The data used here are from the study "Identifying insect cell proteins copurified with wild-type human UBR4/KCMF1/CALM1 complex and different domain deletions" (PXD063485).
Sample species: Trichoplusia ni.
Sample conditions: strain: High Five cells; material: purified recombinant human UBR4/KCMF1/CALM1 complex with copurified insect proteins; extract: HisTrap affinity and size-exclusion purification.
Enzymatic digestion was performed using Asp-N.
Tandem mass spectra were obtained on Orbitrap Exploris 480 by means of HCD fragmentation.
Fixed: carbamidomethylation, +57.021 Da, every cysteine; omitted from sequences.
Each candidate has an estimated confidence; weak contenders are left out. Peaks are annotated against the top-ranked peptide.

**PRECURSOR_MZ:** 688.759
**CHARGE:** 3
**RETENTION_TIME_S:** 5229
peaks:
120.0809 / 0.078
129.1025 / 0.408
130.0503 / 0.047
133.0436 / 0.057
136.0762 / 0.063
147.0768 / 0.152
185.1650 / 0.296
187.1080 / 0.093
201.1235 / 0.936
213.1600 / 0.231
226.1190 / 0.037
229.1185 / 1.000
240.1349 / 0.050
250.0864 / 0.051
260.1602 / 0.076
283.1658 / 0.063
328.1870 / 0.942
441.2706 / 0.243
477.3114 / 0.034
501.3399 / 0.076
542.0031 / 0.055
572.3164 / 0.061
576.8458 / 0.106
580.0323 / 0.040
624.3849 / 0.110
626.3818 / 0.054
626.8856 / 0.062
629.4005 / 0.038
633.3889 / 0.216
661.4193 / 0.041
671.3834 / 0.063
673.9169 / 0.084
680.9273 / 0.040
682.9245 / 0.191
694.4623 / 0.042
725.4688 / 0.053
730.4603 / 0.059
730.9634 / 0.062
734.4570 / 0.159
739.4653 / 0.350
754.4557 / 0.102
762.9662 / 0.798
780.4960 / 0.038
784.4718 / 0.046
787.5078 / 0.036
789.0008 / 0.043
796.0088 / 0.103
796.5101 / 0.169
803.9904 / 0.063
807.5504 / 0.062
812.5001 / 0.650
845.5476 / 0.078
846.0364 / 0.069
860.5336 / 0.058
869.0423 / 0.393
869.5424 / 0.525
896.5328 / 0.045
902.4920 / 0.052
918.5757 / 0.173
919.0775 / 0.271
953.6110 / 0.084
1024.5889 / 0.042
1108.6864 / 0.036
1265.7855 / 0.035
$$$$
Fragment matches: y(1) +Q at 147.0768; y(2) +L at 260.1602; y(4) +KL at 501.3399; y(5) +Q at 629.4005; y(8) +PKV at 953.6110; y(8) 2+ at 477.3114; y(13) 2+ at 734.4570; y(14) 2+ +G at 762.9662; y(15) 2+ +V at 812.5001; y(16) 2+ +L at 869.0423; y(17) 2+ +V at 918.5757; b(2) +DI at 229.1185; b(3) +V at 328.1870; b(4) +L at 441.2706; y(1)-NH3 at 130.0503; y(14)-NH3 2+ at 754.4557; y(15)-NH3 2+ at 803.9904; y(16)-NH3 2+ at 860.5336; a(2) at 201.1235; int(IV-CO) at 185.1650; int(IV) at 213.1600; int(PKVQKL) at 694.4623; y(16) 2+ M+1 at 869.5424; y(17) 2+ M+1 at 919.0775
Sequence: DIVLVGGSTRIPKVQKLLQ - 0.50 or DLVLVGGSTRIPKVQKLLQ - 0.50
These differ only by I and L, which have the same mass.
Observed mass: 2063.255 Da